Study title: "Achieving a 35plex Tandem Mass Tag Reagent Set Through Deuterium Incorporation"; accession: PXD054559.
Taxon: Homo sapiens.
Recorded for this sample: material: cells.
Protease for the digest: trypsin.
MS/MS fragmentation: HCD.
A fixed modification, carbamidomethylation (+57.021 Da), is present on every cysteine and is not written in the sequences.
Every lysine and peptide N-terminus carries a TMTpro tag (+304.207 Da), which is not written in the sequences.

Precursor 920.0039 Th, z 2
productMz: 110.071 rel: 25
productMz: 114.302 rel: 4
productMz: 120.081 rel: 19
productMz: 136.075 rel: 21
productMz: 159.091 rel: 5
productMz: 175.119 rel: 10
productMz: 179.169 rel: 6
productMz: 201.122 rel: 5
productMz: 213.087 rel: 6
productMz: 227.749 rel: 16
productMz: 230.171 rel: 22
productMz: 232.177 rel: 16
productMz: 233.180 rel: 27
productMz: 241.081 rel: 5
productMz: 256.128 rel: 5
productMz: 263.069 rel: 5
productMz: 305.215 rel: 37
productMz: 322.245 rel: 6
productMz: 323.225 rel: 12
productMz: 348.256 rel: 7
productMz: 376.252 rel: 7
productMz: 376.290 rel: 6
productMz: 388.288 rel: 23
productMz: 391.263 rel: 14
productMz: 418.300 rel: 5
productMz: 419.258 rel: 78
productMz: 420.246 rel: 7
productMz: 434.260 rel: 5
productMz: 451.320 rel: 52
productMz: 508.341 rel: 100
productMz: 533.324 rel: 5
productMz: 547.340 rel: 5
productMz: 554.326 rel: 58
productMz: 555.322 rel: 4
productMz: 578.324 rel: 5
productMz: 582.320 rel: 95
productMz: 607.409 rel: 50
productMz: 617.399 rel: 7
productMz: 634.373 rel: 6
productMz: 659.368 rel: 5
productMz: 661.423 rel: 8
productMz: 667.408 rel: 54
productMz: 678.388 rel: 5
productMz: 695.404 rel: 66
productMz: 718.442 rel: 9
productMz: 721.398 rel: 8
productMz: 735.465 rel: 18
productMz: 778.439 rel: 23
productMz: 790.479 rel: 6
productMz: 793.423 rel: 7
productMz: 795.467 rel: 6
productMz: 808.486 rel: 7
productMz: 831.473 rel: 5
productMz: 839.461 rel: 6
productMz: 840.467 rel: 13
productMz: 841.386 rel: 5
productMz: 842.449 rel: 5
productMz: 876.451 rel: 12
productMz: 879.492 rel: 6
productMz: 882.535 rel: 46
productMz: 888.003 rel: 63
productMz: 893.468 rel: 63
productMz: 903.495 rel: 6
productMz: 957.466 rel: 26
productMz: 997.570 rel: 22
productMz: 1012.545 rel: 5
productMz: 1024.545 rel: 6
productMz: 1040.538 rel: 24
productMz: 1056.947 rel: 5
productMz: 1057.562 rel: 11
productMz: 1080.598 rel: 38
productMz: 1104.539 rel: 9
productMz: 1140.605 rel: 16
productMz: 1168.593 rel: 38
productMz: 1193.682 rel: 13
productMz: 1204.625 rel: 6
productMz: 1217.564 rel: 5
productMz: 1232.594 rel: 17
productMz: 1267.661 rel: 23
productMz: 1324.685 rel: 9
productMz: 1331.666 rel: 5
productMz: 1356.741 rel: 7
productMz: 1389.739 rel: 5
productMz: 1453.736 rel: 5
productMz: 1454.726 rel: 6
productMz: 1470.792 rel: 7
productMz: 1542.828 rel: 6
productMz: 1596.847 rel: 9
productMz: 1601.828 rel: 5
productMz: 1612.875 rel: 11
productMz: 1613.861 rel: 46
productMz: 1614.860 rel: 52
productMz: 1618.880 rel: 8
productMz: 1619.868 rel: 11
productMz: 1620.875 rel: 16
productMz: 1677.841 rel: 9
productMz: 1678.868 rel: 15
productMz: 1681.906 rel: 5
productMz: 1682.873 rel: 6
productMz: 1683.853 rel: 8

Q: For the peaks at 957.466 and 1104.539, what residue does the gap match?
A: Between the peaks lies a gap of 147.073, matching phenylalanine (F), for which the residue mass is 147.068.

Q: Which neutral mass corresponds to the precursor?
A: 1837.993 Da, where the mass equals 2 times (m/z − 1.00728).

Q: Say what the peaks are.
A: 451.320 [y1], 508.341 [y2], 607.409 [y3], 735.465 [y4], 882.535 [y5], 997.570 [y6], 419.258 [b1], 582.320 [b2], 695.404 [b3], 842.449 [b4], 957.466 [b5], 1104.539 [b6], 1232.594 [b7], 1331.666 [b8], 718.442 [y4-NH3], 1080.598 [y7-CH4SO], 1193.682 [y8-CH4SO], 1356.741 [y9-CH4SO], 778.439 [b4-CH4SO], 893.468 [b5-CH4SO], 1040.538 [b6-CH4SO], 1168.593 [b7-CH4SO], 1267.661 [b8-CH4SO], 1324.685 [b9-CH4SO], 391.263 [a1], 554.326 [a2], 667.408 [a3], 888.003 [prec-CH4SO++], 263.069 [M[Oxidation]D internal], 120.081 [imm. F], 136.075 [imm. Y], 305.215 [cleaved tag]

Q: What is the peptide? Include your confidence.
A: NYIM[Oxidation]DFQVGK
P(correct): 99%
Competing matches: none close

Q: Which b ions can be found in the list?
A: b1, b2, b3, b4, b5, b6, b7 and b8.

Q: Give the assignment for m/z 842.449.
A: m/z 842.449 is assigned as b4, that is, the first 4 residues (NYIM), charge 1+.